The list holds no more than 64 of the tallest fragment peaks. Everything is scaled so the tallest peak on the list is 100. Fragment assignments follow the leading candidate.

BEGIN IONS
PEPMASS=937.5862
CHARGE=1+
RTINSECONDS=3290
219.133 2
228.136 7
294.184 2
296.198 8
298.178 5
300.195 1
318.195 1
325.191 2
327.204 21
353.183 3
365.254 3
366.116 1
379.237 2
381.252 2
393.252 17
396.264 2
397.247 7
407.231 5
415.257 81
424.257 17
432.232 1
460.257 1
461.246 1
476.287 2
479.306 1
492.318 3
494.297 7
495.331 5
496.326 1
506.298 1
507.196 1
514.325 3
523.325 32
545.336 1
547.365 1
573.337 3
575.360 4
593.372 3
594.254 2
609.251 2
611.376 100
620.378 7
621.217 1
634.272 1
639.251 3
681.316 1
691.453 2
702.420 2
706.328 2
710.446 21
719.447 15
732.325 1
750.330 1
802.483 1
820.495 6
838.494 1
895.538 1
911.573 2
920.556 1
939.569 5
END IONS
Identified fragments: 219.13 = y2; 415.26 = y4; 514.33 = y5; 611.38 = y6; 710.45 = y7; 228.14 = b2; 327.20 = b3; 424.26 = b4; 523.33 = b5; 620.38 = b6; 719.45 = b7; 820.50 = b8; 300.20 = y3-H2O; 397.25 = y4-H2O; 593.37 = y6-H2O; 407.23 = b4-NH3; 506.30 = b5-NH3; 702.42 = b7-NH3; 802.48 = b8-H2O; 396.26 = a4; 495.33 = a5; 691.45 = a7; 920.56 = prec-NH3; 294.18 = PVP internal; 296.20 = VPV internal; 298.18 = PVT internal; 325.19 = QVP internal; 393.25 = VPVP internal; 494.30 = PVPVT internal; 496.33 = a5+i
What it could be:
1. VQVPVPVTV (0.99)
Modified residues: none
Calculated monoisotopic mass: 936.5644 Da
Intensity explained: 87%
Source protein: Transcriptional repressor CTCF (CTCF, P49711)
Location: 116-124
Measured neutral mass: 936.579 Da
Residues whose order the peaks leave open: V1-Q2

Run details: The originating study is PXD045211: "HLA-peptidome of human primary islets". The origin of the sample is Homo sapiens. Sample conditions: material: pancreatic islets; clinical group: non-diabetic donor; treatment: none (untreated); extract: HLA class I-bound peptides (W6/32 immunoprecipitation). The peptides went into the measurement without being digested by a protease. The instrument in this experiment was timsTOF SCP.